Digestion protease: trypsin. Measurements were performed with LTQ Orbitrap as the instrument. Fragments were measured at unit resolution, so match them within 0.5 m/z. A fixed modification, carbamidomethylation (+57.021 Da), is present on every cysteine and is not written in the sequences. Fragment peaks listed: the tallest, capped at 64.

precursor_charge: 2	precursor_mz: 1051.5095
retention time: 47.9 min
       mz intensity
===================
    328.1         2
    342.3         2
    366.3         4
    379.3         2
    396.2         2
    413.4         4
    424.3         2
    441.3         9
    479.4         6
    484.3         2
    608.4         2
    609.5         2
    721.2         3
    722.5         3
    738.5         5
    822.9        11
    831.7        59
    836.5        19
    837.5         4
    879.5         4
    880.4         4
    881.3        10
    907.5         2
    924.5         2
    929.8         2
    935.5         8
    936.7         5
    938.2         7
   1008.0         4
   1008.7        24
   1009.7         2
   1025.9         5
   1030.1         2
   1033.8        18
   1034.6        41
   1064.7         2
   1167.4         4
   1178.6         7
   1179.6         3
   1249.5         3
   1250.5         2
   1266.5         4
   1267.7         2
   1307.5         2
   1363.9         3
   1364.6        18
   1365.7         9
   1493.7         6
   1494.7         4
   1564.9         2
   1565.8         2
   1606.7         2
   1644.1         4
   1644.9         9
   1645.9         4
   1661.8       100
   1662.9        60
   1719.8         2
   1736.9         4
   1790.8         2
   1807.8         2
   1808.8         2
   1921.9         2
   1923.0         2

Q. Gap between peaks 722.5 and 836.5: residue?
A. Observed 114.0, residue mass 114.0, matched to asparagine (N).

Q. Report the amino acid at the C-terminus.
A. It is arginine (R).

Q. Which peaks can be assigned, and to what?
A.
366.3  y3
479.4  y4
608.4  y5
722.5  y6
836.5  y7
935.5  y8
1178.6  y10
1364.6  y12
1493.7  y13
1661.8  y15
831.7  y15 2+
881.3  y16 2+
938.2  y17 2+
342.3  b3
441.3  b4
738.5  b7
924.5  b9
1266.5  b12
1494.7  b14
1736.9  b16
1807.8  b17
1921.9  b18
1644.9  y15-NH3
424.3  b4-NH3
721.2  b7-NH3
907.5  b9-NH3
1249.5  b12-NH3
1606.7  b15-NH3
1719.8  b16-NH3
1790.8  b17-NH3
413.4  a4
837.5  y7 M+1
936.7  y8 M+1
1179.6  y10 M+1
1250.5  b12-NH3 M+1
1267.7  b12 M+1
1365.7  y12 M+1
1645.9  y15-NH3 M+1
1662.9  y15 M+1
1808.8  b17 M+1
1923.0  b18 M+1

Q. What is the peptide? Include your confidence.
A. INNVPAEGENEVNNELANR[Label:13C(6)]
Confidence in the match: confident, 99%

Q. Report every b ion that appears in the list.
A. b3, b4, b7, b9, b12, b14, b16, b17 and b18.